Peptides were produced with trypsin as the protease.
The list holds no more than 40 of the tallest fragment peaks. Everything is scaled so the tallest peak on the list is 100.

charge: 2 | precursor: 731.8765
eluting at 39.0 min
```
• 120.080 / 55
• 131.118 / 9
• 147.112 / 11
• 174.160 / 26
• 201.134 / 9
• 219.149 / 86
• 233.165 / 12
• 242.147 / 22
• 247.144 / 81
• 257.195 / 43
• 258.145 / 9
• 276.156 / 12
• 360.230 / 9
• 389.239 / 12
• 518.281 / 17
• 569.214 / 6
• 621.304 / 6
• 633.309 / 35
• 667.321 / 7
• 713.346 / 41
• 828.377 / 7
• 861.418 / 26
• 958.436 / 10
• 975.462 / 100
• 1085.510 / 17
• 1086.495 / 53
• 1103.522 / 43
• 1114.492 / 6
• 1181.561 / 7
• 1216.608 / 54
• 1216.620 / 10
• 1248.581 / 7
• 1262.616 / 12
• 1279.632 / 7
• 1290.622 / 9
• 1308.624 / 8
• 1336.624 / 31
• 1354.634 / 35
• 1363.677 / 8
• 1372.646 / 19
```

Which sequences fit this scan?
VFLQNEVDEIEK 99%

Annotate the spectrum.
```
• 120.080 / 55 [immonium F]
• 131.118 / 9 [?]
• 147.112 / 11 [y1]
• 174.160 / 26 [?]
• 201.134 / 9 [?]
• 219.149 / 86 [a2]
• 233.165 / 12 [?]
• 242.147 / 22 [?]
• 247.144 / 81 [b2]
• 257.195 / 43 [?]
• 258.145 / 9 [y2-H2O]
• 276.156 / 12 [y2]
• 360.230 / 9 [b3]
• 389.239 / 12 [y3]
• 518.281 / 17 [y4]
• 569.214 / 6 [?]
• 621.304 / 6 [?]
• 633.309 / 35 [y5]
• 667.321 / 7 [?]
• 713.346 / 41 [?]
• 828.377 / 7 [?]
• 861.418 / 26 [y7]
• 958.436 / 10 [y8-NH3]
• 975.462 / 100 [y8]
• 1085.510 / 17 [y9-H2O]
• 1086.495 / 53 [y9-NH3]
• 1103.522 / 43 [y9]
• 1114.492 / 6 [?]
• 1181.561 / 7 [?]
• 1216.608 / 54 [y10]
• 1216.620 / 10 [?]
• 1248.581 / 7 [?]
• 1262.616 / 12 [?]
• 1279.632 / 7 [?]
• 1290.622 / 9 [?]
• 1308.624 / 8 [?]
• 1336.624 / 31 [?]
• 1354.634 / 35 [?]
• 1363.677 / 8 [y11]
• 1372.646 / 19 [?]
```

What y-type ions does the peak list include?
y1, y2, y3, y4, y5, y7, y8, y9, y10 and y11.

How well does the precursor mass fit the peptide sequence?
Theory gives m/z 731.8748; the error is then +2.3 ppm.

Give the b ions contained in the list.
b2 and b3.

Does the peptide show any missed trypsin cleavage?
No missed sites.